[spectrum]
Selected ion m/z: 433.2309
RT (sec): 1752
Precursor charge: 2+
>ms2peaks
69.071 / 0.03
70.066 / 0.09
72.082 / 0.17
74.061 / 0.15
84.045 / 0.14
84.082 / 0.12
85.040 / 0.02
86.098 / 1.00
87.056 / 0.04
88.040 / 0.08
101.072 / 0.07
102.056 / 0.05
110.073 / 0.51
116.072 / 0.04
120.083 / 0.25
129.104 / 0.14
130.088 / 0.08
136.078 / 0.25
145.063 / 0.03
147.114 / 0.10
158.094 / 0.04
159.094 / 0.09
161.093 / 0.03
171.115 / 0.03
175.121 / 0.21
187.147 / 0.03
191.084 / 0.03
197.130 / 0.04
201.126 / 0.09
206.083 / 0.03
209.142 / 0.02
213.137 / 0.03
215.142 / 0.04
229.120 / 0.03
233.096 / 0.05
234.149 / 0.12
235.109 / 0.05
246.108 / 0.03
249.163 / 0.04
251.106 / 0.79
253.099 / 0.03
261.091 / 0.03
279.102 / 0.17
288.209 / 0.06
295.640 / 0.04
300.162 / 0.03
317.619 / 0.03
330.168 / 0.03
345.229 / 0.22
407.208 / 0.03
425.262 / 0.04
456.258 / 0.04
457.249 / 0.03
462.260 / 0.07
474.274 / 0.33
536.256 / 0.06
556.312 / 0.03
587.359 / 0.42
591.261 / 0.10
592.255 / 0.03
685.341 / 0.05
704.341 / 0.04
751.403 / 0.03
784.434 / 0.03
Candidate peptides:
- DYLEGIR: 99%
Modified residues: none
Calculated mass: 864.4341 Da
Mass error: +15.1 ppm
Cleavages seen: 5 of 6
Species: Homo sapiens
Observed mass: 864.447 Da
Cleavage: one end was not made by the enzyme
What each peak is: y1+ 175.121, y2+ 288.209, y3+ 345.229, y4+ 474.274, y5+ 587.359, b2+ 279.102, y1-NH3+ 158.094, y4-H2O+ 456.258, y4-NH3+ 457.249, b2-H2O+ 261.091, a1+ 88.040, a2+ 251.106, GI internal 171.115, LEG internal 300.162, immonium E-H2O 84.045, immonium L/I 86.098, immonium E 102.056, immonium Y 136.078

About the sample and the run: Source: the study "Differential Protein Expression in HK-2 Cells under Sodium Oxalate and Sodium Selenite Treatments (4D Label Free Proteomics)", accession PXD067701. Source organism: Homo sapiens. Sample conditions: strain: HK-2; material: cells; treatment: sodium oxalate. Proteins were subjected to digestion with trypsin. Mass spectrometer Q Exactive, fragmentation HCD.